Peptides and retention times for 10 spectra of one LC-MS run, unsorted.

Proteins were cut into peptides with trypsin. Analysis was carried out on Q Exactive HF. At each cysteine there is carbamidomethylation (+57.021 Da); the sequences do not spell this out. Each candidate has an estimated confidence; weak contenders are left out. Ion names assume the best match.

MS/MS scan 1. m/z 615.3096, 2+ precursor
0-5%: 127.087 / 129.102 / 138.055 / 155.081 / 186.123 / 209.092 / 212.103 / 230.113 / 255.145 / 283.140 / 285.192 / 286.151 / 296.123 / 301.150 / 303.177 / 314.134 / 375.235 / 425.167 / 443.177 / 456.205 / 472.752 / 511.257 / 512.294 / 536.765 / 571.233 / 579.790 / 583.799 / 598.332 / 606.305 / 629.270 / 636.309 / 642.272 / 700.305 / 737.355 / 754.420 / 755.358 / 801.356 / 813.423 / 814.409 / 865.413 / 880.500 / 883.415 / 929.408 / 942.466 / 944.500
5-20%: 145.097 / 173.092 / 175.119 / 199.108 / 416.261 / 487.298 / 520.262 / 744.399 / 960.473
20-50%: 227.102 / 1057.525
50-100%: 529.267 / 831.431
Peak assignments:
| m/z | ion |
|---|---|
| 175.119 | y1 +R |
| 303.177 | y2 +Q |
| 416.261 | y3 +L |
| 487.298 | y4 +A |
| 744.399 | y6 +EQ |
| 831.431 | y7 +S |
| 960.473 | y8 +E |
| 1057.525 | y9 +P |
| 529.267 | y9++ |
| 579.790 | y10++ +T |
| 173.092 | b2 +AT |
| 286.151 | y2-NH3 |
| 598.332 | y5-NH3 |
| 813.423 | y7-H2O |
| 814.409 | y7-NH3 |
| 942.466 | y8-H2O |
| 520.262 | y9-H2O++ |
| 155.081 | b2-H2O |
| 145.097 | a2 |
| 606.305 | p-H2O++ |
| 199.108 | int TP |
| 209.092 | int PE-H2O |
| 227.102 | int PE |
| 296.123 | int PES-H2O |
| 314.134 | int PES |
| 443.177 | int PESE |
| 571.233 | int PESEQ |
| 642.272 | int PESEQA |
Potential peptides:
1. ATPESEQALQR - almost certain
Retention time: 30.6 min

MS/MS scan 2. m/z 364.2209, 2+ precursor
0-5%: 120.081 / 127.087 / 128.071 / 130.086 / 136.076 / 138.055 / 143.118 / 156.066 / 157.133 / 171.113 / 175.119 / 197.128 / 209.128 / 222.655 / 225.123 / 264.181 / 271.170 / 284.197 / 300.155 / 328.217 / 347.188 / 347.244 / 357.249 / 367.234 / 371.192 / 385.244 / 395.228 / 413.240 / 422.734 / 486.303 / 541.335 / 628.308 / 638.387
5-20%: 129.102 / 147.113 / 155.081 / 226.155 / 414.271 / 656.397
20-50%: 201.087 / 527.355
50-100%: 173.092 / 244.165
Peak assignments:
| m/z | ion |
|---|---|
| 147.113 | y1 +K |
| 244.165 | y2 +P |
| 357.249 | y3 +I |
| 414.271 | y4 +G |
| 527.355 | y5 +L |
| 264.181 | y5++ |
| 656.397 | y6 +E |
| 201.087 | b2 +AE |
| 371.192 | b4 +LG |
| 129.102 | y1-H2O |
| 130.086 | y1-NH3 |
| 226.155 | y2-H2O |
| 638.387 | y6-H2O |
| 173.092 | a2 |
| 143.118 | int LG-CO |
| 171.113 | int LG |
| 284.197 | int LGI |
| 300.155 | int ELG |
| 413.240 | int ELGI |
Potential peptides:
1. AELGIPK - almost certain
Retention time: 37.9 min

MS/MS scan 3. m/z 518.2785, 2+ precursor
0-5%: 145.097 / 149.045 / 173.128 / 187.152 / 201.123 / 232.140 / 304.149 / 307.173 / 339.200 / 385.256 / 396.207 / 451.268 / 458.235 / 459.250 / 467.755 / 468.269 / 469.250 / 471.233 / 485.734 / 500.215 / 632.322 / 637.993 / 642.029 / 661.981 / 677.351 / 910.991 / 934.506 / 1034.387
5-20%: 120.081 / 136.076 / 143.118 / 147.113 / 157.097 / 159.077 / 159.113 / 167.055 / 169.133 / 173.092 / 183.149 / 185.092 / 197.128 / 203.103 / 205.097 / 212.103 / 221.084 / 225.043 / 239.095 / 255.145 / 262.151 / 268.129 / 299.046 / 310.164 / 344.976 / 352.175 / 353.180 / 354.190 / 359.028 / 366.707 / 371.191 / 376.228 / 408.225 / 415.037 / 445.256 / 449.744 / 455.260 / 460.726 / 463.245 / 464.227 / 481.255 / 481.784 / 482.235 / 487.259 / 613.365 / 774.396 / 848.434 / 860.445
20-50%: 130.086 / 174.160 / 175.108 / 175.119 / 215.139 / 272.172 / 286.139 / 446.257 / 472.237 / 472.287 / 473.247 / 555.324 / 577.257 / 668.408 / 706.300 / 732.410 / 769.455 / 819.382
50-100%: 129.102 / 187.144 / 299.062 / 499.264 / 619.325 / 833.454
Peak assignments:
| m/z | ion |
|---|---|
| 175.119 | y1 +R |
| 272.172 | y2 +P |
| 385.256 | y3 +L |
| 472.287 | y4 +S |
| 619.325 | y5 +M[+15.9949] |
| 310.164 | y5++ |
| 732.410 | y6 +L |
| 366.707 | y6++ |
| 833.454 | y7 +T |
| 934.506 | y8 +T |
| 467.755 | y8++ |
| 203.103 | b2 +TT |
| 304.149 | b3 +T |
| 255.145 | y2-NH3 |
| 455.260 | y4-NH3 |
| 555.324 | y5-CH4SO |
| 668.408 | y6-CH4SO |
| 769.455 | y7-CH4SO |
| 408.225 | y7-H2O++ |
| 185.092 | b2-H2O |
| 286.139 | b3-H2O |
| 175.108 | a2 |
Potential peptides:
1. TTTLM[+15.9949]SLPR - almost certain
Retention time: 38.8 min

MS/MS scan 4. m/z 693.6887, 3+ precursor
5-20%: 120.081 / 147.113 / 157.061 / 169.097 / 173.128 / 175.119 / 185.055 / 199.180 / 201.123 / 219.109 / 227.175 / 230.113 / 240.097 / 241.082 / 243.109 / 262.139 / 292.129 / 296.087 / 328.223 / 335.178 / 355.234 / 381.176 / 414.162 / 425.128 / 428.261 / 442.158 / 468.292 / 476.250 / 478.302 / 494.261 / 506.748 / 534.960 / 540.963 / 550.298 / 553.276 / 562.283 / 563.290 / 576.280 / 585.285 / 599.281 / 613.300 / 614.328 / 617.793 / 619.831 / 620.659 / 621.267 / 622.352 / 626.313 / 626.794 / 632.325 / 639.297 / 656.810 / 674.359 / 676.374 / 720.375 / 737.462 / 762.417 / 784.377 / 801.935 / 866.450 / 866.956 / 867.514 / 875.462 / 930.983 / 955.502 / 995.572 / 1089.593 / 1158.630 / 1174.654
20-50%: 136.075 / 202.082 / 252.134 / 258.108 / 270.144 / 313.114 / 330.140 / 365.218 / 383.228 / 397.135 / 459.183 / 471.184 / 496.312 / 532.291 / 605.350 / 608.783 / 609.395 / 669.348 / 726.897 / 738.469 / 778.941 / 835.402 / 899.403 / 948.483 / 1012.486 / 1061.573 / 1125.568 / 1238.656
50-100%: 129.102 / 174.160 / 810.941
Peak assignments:
| m/z | ion |
|---|---|
| 175.119 | y1 +R |
| 532.291 | y4 +PM[+15.9949]L |
| 669.348 | y5 +H |
| 335.178 | y5++ |
| 784.377 | y6 +D |
| 899.403 | y7 +D |
| 1012.486 | y8 +I |
| 506.748 | y8++ |
| 1125.568 | y9 +L |
| 563.290 | y9++ |
| 1238.656 | y10 +L |
| 619.831 | y10++ |
| 676.374 | y11++ +I |
| 726.897 | y12++ +T |
| 762.417 | y13++ +A |
| 810.941 | y14++ +P |
| 875.462 | y15++ +E |
| 202.082 | b2 +SN |
| 330.140 | b3 +Q |
| 459.183 | b4 +E |
| 468.292 | y4-CH4SO |
| 605.350 | y5-CH4SO |
| 720.375 | y6-CH4SO |
| 835.402 | y7-CH4SO |
| 948.483 | y8-CH4SO |
| 1061.573 | y9-CH4SO |
| 1174.654 | y10-CH4SO |
| 778.941 | y14-CH4SO++ |
| 801.935 | y14-H2O++ |
| 866.450 | y15-H2O++ |
| 866.956 | y15-NH3++ |
| 930.983 | y16-NH3++ |
| 185.055 | b2-NH3 |
| 313.114 | b3-NH3 |
| 442.158 | b4-NH3 |
| 252.134 | int PAT-H2O |
| 270.144 | int PAT |
| 328.223 | int TIL |
| 383.228 | int PATI |
| 496.312 | int PATIL |
| 609.395 | int PATILL |
Potential peptides:
1. SNQEPATILLIDDHPM[+15.9949]LR - almost certain
Retention time: 57.2 min

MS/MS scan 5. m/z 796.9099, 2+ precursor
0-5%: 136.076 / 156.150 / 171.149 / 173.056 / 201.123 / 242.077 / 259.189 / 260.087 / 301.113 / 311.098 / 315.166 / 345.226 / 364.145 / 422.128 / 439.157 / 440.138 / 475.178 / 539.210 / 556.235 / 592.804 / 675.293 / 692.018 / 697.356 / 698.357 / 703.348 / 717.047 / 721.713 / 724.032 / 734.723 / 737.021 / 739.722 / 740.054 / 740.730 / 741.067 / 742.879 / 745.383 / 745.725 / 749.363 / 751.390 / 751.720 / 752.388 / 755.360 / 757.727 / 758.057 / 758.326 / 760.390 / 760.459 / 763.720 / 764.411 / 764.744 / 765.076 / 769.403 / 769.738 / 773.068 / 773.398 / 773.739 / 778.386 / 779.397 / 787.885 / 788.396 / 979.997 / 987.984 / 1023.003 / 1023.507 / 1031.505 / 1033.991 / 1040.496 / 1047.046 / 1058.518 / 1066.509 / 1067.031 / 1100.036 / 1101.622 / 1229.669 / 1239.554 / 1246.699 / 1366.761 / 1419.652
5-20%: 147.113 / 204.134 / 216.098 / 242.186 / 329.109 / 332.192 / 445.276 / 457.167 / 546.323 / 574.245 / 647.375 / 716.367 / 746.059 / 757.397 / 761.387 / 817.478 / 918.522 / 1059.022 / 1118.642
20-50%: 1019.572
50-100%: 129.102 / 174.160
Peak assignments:
| m/z | ion |
|---|---|
| 147.113 | y1 +K |
| 204.134 | y2 +G |
| 332.192 | y3 +Q |
| 445.276 | y4 +L |
| 546.323 | y5 +T |
| 647.375 | y6 +T |
| 760.459 | y7 +L |
| 817.478 | y8 +G |
| 918.522 | y9 +T |
| 1019.572 | y10 +T |
| 1118.642 | y11 +V |
| 1246.699 | y12 +Q |
| 173.056 | b2 +DG |
| 260.087 | b3 +S |
| 475.178 | b5 +SQ |
| 574.245 | b6 +V |
| 675.293 | b7 +T |
| 129.102 | y1-H2O |
| 315.166 | y3-NH3 |
| 1101.622 | y11-NH3 |
| 1229.669 | y12-NH3 |
| 242.077 | b3-H2O |
| 329.109 | b4-H2O |
| 457.167 | b5-H2O |
| 556.235 | b6-H2O |
| 758.326 | b8-H2O |
| 788.396 | p-NH3++ |
Potential peptides:
1. DGSSQVTTGLTTLQGK - almost certain
Retention time: 50.7 min

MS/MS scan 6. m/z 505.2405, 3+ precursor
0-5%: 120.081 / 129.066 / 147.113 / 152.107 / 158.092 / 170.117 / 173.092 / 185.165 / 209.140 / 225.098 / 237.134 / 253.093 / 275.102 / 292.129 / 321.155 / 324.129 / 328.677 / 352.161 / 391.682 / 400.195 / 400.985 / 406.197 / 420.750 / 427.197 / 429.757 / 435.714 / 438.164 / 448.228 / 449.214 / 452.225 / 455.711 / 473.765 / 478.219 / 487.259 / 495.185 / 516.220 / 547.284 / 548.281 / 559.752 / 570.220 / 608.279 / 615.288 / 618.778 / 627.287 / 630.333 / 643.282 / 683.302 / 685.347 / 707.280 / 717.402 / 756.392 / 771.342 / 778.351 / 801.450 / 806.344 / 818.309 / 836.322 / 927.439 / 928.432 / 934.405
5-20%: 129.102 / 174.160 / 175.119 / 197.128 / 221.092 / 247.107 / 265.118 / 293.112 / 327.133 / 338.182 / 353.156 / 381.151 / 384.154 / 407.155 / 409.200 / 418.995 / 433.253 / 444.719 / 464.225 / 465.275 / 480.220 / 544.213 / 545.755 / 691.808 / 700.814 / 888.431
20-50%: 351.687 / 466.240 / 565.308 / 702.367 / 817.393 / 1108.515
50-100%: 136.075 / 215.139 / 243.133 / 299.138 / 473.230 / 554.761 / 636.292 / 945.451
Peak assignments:
| m/z | ion |
|---|---|
| 175.119 | y1 +R |
| 338.182 | y2 +Y |
| 466.240 | y3 +Q |
| 565.308 | y4 +V |
| 702.367 | y5 +H |
| 351.687 | y5++ |
| 817.393 | y6 +D |
| 409.200 | y6++ |
| 888.431 | y7 +A |
| 444.719 | y7++ |
| 945.451 | y8 +G |
| 473.230 | y8++ |
| 1108.515 | y9 +Y |
| 554.761 | y9++ |
| 636.292 | y10++ +Y |
| 700.814 | y11++ +E |
| 243.133 | b2 +LE |
| 406.197 | b3 +Y |
| 158.092 | y1-NH3 |
| 321.155 | y2-NH3 |
| 448.228 | y3-H2O |
| 449.214 | y3-NH3 |
| 548.281 | y4-NH3 |
| 685.347 | y5-NH3 |
| 400.195 | y6-H2O++ |
| 435.714 | y7-H2O++ |
| 927.439 | y8-H2O |
| 928.432 | y8-NH3 |
| 464.225 | y8-H2O++ |
| 545.755 | y9-H2O++ |
| 627.287 | y10-H2O++ |
| 691.808 | y11-H2O++ |
| 215.139 | a2 |
| 129.066 | int GA |
| 209.140 | int HV-CO |
| 221.092 | int YG |
| 225.098 | int DH-CO |
| 237.134 | int HV |
| 253.093 | int DH |
| 265.118 | int EY-CO |
| 275.102 | int EY-H2O |
| 292.129 | int QY |
| 293.112 | int EY |
| 299.138 | int YY-CO |
| 324.129 | int ADH |
| 327.133 | int YY |
| 352.161 | int DHV |
| 381.151 | int GADH |
| 384.154 | int YYG |
| 407.155 | int YGAD |
| 480.220 | int DHVQ |
| 136.075 | immonium Y |
Potential peptides:
1. LEYYGADHVQYR - almost certain
Retention time: 41.3 min

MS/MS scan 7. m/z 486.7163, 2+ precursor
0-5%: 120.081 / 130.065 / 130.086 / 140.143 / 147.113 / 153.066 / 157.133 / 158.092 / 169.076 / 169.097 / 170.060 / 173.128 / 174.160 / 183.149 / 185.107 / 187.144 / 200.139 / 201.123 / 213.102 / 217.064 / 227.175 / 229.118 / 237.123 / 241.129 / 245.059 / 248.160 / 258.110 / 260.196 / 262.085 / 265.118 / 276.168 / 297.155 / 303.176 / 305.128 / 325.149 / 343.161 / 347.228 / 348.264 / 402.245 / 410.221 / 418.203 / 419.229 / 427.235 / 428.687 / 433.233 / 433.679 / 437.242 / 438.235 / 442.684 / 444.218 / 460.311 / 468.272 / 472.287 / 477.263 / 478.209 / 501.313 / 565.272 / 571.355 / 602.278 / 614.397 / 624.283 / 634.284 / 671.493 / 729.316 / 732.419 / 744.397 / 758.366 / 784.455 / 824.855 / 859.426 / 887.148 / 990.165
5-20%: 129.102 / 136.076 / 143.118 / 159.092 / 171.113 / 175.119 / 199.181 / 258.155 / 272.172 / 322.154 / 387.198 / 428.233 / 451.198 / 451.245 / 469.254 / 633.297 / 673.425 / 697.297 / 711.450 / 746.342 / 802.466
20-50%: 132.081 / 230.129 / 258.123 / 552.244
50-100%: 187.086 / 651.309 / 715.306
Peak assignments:
| m/z | ion |
|---|---|
| 175.119 | y1 +R |
| 322.154 | y2 +M[+15.9949] |
| 451.198 | y3 +E |
| 552.244 | y4 +T |
| 715.306 | y5 +Y |
| 258.123 | b2 +AW |
| 158.092 | y1-NH3 |
| 258.155 | y2-CH4SO |
| 305.128 | y2-NH3 |
| 387.198 | y3-CH4SO |
| 651.309 | y5-CH4SO |
| 697.297 | y5-H2O |
| 442.684 | y6-NH3++ |
| 230.129 | a2 |
| 136.076 | immonium Y |
| 159.092 | immonium W |
Potential peptides:
1. AWYTEM[+15.9949]R - almost certain
Another precursor seems to contribute: M[+15.9949]NPIVINR/2 at m/z 486.77, with b2 262.085, y3 402.245, y4 501.313, y5 614.397, y6 711.450
Retention time: 37.1 min

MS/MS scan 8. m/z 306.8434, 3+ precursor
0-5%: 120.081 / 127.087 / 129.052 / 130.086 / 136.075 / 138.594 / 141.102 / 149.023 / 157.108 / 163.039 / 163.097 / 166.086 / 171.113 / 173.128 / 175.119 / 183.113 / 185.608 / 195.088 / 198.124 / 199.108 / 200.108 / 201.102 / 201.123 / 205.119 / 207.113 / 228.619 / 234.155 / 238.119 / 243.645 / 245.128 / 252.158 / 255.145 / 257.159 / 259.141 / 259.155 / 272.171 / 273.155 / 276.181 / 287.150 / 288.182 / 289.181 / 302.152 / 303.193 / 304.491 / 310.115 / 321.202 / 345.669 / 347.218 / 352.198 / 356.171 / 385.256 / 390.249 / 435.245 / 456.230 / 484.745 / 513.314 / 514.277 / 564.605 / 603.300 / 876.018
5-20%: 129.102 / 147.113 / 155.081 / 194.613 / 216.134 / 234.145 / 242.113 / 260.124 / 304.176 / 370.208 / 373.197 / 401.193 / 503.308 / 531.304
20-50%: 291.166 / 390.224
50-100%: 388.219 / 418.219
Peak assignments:
| m/z | ion |
|---|---|
| 147.113 | y1 +K |
| 234.145 | y2 +S |
| 291.166 | y3 +G |
| 388.219 | y4 +P |
| 194.613 | y4++ |
| 304.176 | b2 +RF |
| 418.219 | b3 +N |
| 531.304 | b4 +I |
| 129.102 | y1-H2O |
| 130.086 | y1-NH3 |
| 216.134 | y2-H2O |
| 273.155 | y3-H2O |
| 370.208 | y4-H2O |
| 185.608 | y4-H2O++ |
| 373.197 | y7-NH3++ |
| 287.150 | b2-NH3 |
| 401.193 | b3-NH3 |
| 201.102 | b3-NH3++ |
| 514.277 | b4-NH3 |
| 276.181 | a2 |
| 390.224 | a3 |
| 503.308 | a4 |
| 127.087 | int PG-CO |
| 155.081 | int PG |
| 242.113 | int PGS |
| 120.081 | immonium F |
Potential peptides:
1. RFNIPGSK - almost certain
Retention time: 32.8 min

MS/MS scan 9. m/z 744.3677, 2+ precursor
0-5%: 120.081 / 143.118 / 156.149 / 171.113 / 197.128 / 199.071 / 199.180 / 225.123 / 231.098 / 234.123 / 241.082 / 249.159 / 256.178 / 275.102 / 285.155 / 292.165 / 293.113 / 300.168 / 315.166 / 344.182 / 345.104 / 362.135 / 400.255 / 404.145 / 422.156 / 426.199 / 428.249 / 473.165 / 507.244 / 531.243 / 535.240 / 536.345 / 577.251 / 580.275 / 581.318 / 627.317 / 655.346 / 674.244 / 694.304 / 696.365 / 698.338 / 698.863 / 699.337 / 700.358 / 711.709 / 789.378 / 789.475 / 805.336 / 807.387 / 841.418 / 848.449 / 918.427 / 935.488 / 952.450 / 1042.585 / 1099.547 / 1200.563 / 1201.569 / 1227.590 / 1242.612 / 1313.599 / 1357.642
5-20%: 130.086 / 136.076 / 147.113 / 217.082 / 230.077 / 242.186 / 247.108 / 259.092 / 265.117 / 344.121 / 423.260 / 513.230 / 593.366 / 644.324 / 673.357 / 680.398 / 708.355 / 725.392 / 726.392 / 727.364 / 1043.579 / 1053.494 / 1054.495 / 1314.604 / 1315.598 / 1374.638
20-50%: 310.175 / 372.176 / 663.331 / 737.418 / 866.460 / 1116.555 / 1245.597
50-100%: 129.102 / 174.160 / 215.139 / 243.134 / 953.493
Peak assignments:
| m/z | ion |
|---|---|
| 147.113 | y1 +K |
| 310.175 | y2 +Y |
| 423.260 | y3 +I |
| 536.345 | y4 +L |
| 593.366 | y5 +G |
| 680.398 | y6 +S |
| 737.418 | y7 +G |
| 866.460 | y8 +E |
| 953.493 | y9 +S |
| 1116.555 | y10 +Y |
| 1245.597 | y11 +E |
| 1374.638 | y12 +E |
| 243.134 | b2 +LE |
| 372.176 | b3 +E |
| 535.240 | b4 +Y |
| 129.102 | y1-H2O |
| 130.086 | y1-NH3 |
| 292.165 | y2-H2O |
| 848.449 | y8-H2O |
| 935.488 | y9-H2O |
| 1227.590 | y11-H2O |
| 225.123 | b2-H2O |
| 215.139 | a2 |
| 344.182 | a3 |
| 507.244 | a4 |
| 143.118 | int GL-CO |
| 171.113 | int GL |
| 199.071 | int SE-H2O |
| 217.082 | int SE |
| 231.098 | int EE-CO |
| 241.082 | int EE-H2O |
| 259.092 | int EE |
| 265.117 | int EY-CO |
| 275.102 | int EY-H2O |
| 293.113 | int EY |
| 315.166 | int GSGL |
| 404.145 | int EEY-H2O |
| 422.156 | int EEY |
| 136.076 | immonium Y |
Potential peptides:
1. LEEYSEGSGLIYK - almost certain
Retention time: 49.5 min

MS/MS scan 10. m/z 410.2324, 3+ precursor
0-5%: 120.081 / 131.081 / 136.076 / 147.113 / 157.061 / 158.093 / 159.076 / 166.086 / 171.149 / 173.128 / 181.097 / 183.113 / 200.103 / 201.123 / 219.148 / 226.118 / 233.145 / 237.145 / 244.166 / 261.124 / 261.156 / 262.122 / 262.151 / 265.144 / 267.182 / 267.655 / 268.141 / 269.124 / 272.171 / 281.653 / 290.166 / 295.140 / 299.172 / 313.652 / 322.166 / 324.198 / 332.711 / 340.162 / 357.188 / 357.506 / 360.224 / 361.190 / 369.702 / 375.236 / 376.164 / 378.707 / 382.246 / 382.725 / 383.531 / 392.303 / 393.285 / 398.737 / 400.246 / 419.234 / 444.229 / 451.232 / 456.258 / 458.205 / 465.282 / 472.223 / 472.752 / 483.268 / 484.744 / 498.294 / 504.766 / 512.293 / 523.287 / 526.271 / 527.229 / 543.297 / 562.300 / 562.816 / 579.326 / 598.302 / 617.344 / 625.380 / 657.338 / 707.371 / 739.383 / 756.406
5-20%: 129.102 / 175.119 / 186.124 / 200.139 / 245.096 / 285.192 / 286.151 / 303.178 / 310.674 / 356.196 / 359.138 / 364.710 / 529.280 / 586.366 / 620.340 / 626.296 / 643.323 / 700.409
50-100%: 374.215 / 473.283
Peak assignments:
| m/z | ion |
|---|---|
| 175.119 | y1 +R |
| 303.178 | y2 +Q |
| 374.215 | y3 +A |
| 473.283 | y4 +V |
| 237.145 | y4++ |
| 586.366 | y5 +I |
| 700.409 | y6 +N |
| 472.752 | y8++ +PM[+15.9949] |
| 186.124 | b2 +GK |
| 285.192 | b3 +V |
| 382.246 | b4 +P |
| 529.280 | b5 +M[+15.9949] |
| 265.144 | b5++ |
| 643.323 | b6 +N |
| 322.166 | b6++ |
| 756.406 | b7 +I |
| 378.707 | b7++ |
| 158.093 | y1-NH3 |
| 286.151 | y2-NH3 |
| 357.188 | y3-NH3 |
| 456.258 | y4-NH3 |
| 267.182 | b3-H2O |
| 183.113 | b4-NH3++ |
| 465.282 | b5-CH4SO |
| 579.326 | b6-CH4SO |
| 626.296 | b6-NH3 |
| 313.652 | b6-NH3++ |
| 739.383 | b7-NH3 |
| 369.702 | b7-H2O++ |
| 419.234 | b8-H2O++ |
| 200.103 | int AQ |
| 245.096 | int PM[+15.9949] |
| 299.172 | int VAQ |
| 359.138 | int PM[+15.9949]N |
| 458.205 | int VPM[+15.9949]N |
| 472.223 | int PM[+15.9949]NI |
Potential peptides:
1. GKVPM[+15.9949]NIVAQR - almost certain
Retention time: 30.8 min